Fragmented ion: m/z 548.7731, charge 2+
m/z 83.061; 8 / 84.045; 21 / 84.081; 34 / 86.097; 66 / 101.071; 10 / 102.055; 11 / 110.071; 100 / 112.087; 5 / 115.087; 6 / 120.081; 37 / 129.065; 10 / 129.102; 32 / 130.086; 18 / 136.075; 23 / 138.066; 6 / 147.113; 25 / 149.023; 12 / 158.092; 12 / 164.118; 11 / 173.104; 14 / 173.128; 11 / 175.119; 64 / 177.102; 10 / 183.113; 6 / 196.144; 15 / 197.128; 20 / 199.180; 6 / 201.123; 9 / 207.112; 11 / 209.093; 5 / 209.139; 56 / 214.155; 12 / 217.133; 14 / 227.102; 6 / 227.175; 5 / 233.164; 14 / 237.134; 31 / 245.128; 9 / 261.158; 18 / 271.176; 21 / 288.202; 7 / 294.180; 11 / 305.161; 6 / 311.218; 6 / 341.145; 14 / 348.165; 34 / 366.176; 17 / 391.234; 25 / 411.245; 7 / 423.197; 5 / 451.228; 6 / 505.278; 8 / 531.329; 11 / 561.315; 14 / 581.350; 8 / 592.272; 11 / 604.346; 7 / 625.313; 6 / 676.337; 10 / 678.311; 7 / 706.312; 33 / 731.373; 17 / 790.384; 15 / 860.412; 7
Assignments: 147.113 is y1 | 294.180 is y2 | 391.234 is y3 | 505.278 is y4 | 731.373 is y6 | 860.412 is y7 | 237.134 is b2 | 366.176 is b3 | 592.272 is b5 | 706.312 is b6 | 129.102 is y1-18 | 130.086 is y1-17 | 348.165 is b3-18 | 209.139 is a2 | 341.145 is internal PEN | 84.045 is imm(E-18) | 84.081 is imm(K-17) | 102.055 is imm(E) | 110.071 is imm(H) | 120.081 is imm(F)
Rank 1: HVEPENPFK
Estimated confidence: 99%
Competing matches: n/a
Formula: C50H73N13O15
Calculated mass: 1095.5349 Da
Precursor error: -3.0 ppm
Share of listed intensity explained: 50%
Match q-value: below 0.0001

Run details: Sampled organism(s): Schistosoma mansoni. Recorded for this sample: material: male posterior third (back end); time: adult, 45 days after mouse infection; sex: male. Cleavage enzyme: trypsin.